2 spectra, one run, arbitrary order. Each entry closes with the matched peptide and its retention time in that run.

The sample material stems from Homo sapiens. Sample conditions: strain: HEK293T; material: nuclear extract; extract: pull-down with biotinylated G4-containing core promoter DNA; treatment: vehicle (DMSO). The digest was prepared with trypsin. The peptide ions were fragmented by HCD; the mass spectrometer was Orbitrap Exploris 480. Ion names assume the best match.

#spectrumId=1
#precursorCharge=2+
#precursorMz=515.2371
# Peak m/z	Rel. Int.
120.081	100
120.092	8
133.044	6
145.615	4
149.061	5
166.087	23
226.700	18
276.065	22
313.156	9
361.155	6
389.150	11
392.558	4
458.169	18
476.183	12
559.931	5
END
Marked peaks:
- 120.081: imm(F)
- 166.087: y1
- 276.065: b2
- 458.169: b4-H2O
- 476.183: b4
- 389.150: b3
- 313.156: y2
- 133.044: a1
- 361.155: a3
Peptide: C(+57.02)DISLQFF (99%)
tR = 151.0 min

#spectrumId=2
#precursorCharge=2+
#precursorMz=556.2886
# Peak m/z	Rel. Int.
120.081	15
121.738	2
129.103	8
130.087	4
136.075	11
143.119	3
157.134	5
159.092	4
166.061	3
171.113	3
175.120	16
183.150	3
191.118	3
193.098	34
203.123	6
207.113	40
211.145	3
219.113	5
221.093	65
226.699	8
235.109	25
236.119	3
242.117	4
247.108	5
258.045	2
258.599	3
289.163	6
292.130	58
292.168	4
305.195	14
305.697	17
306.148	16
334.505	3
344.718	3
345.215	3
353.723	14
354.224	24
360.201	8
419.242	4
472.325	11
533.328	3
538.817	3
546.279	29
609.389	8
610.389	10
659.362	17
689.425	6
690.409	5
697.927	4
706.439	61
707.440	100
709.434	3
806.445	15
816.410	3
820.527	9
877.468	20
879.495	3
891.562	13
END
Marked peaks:
- 207.113: a2
- 546.279: y5
- 235.109: b2
- 877.468: y8
- 659.362: y6
- 306.148: b3
- 175.120: y1
- 120.081: imm(F)
- 806.445: y7
- 360.201: y4
- 289.163: y3
- 159.092: imm(W)
Peptide: SFAFLWAGGR (99%)
tR = 118.7 min